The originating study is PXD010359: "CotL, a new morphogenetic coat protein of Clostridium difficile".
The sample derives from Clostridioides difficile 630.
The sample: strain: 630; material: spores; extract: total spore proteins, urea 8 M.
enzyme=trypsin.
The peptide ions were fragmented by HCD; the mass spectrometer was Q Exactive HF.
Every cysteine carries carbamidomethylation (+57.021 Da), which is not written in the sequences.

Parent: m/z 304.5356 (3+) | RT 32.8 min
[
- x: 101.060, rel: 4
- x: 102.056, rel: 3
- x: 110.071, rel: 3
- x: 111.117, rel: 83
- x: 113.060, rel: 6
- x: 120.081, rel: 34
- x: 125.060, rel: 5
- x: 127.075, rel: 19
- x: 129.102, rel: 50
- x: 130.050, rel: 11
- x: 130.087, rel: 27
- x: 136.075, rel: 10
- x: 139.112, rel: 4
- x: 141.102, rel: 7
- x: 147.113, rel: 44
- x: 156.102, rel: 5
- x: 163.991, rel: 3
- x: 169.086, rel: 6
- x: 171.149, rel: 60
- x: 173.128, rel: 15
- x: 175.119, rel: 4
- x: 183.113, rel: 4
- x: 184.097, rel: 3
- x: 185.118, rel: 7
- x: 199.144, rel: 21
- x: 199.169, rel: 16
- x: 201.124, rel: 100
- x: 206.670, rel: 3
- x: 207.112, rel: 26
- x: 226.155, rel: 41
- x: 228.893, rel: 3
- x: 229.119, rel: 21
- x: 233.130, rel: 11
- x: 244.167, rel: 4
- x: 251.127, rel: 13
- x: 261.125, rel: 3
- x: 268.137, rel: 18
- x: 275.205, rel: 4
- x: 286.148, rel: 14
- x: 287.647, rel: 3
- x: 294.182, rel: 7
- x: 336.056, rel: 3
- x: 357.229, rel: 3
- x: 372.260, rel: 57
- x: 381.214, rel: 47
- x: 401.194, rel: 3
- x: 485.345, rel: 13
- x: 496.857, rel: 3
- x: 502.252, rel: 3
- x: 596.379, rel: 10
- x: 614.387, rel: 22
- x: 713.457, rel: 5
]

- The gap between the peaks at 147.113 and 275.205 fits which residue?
  The distance between the peaks is 128.092, which fits the residue mass of lysine (K), 128.095.

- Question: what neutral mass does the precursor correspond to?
  It comes to 910.585 Da, via (m/z − 1.00728) × 3.

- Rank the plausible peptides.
  VVVEIPKK
How sure: almost certain, 99%

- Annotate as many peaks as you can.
  147.113 y1 +K; 275.205 y2 +K; 372.260 y3 +P; 485.345 y4 +I; 614.387 y5 +E; 713.457 y6 +V; 357.229 y6 2+; 199.144 b2 +VV; 129.102 y1-H2O; 130.087 y1-NH3; 596.379 y5-H2O; 171.149 a2; 102.056 imm E